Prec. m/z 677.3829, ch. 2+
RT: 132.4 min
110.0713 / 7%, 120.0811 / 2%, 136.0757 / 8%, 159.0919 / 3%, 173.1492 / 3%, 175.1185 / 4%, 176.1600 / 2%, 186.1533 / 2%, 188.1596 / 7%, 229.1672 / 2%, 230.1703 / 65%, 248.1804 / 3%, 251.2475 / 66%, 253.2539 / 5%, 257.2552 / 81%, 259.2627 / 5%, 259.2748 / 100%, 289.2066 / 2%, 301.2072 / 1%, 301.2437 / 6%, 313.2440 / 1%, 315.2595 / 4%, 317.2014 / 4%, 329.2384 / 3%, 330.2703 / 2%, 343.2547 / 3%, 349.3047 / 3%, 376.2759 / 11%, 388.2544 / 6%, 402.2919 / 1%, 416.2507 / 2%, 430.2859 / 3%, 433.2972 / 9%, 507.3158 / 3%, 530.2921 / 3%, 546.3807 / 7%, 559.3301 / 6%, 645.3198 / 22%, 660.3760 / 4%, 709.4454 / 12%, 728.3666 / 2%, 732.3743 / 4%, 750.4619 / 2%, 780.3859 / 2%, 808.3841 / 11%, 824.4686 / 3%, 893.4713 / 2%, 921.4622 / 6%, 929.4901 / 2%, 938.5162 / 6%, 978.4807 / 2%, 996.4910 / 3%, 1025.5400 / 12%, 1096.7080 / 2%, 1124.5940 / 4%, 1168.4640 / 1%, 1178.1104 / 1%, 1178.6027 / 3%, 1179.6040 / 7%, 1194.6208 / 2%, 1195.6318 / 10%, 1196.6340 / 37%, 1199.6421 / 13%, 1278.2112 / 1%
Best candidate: [+229.1629]-WNDYLGK[+229.1629] - 0.99
Molecular formula: C58[13C]8H98N12[15N]2O16
Calculated mass: 1352.7494 Da
Mass error: +1.3 ppm
Measured neutral mass: 1352.751 Da
Order not fixed by the main ion series: none
Identified fragments:
- cleaved tag, 230.1703
- b3, 645.3198
- y4, 709.4454
- y1, 376.2759
- b4, 808.3841
- y2, 433.2972
- Imm-Y, 136.0757
- y3, 546.3807
- b5, 921.4622
- a1, 388.2544
- y6, 938.5162
- y5, 824.4686
- b2, 530.2921
- Imm-W, 159.0919
- a4, 780.3859
- a5, 893.4713
- b6, 978.4807
- b1, 416.2507

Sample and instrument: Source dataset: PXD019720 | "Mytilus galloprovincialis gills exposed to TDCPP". This sample is of Mytilus galloprovincialis origin. Sample conditions: run type: fraction series; material: gills; mixed conditions: control, solvent control (acetone) and TDCPP 10 µg/L at 7 and 28 days; extract: high pH reversed-phase peptide fraction; fraction: fraction 6. For digestion, trypsin was used. Note that the instrument was LTQ Orbitrap Elite.